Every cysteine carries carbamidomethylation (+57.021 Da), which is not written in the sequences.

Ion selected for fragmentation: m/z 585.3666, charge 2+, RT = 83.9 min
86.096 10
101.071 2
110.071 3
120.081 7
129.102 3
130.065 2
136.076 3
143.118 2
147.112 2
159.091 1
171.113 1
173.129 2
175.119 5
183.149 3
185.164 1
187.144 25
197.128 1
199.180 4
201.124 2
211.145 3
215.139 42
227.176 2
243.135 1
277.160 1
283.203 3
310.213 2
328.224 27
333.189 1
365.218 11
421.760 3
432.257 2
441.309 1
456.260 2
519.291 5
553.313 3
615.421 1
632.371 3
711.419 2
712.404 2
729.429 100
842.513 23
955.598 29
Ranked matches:
1. TLLLPLSVGTR, 0.99
Formula: C53H96N14O15 | Monoisotopic mass: 1168.7180 Da | Share of listed intensity explained: 89% | Bond coverage: 8 of 10 | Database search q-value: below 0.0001 | From protein: Uncharacterized protein (TGME49_290910, S8GHW9) | Measured neutral mass: 1168.719 Da
Peak labels: 175.119 is y1 +R, 333.189 is y3 +GT, 432.257 is y4 +V, 519.291 is y5 +S, 632.371 is y6 +L, 729.429 is y7 +P, 365.218 is y7^2, 842.513 is y8 +L, 421.760 is y8^2, 955.598 is y9 +L, 215.139 is b2 +TL, 328.224 is b3 +L, 441.309 is b4 +L, 711.419 is y7-H2O, 712.404 is y7-NH3, 197.128 is b2-H2O, 310.213 is b3-H2O, 187.144 is a2, 173.129 is int. LS-CO, 183.149 is int. LP-CO, 199.180 is int. LL-CO, 201.124 is int. LS, 211.145 is int. LP, 227.176 is int. LL, 86.096 is L/I immonium

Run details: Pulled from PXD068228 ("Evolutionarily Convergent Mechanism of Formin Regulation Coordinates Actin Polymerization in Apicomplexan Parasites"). The sample originates from Toxoplasma gondii ME49. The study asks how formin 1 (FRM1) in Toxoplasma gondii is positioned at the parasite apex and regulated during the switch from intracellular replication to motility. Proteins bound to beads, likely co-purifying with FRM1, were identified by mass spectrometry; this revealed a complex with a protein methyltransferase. Experimental condition: strain: ME49; extract: in-gel tryptic digest. Digestion was done with trypsin. Instrument of acquisition: Orbitrap Eclipse.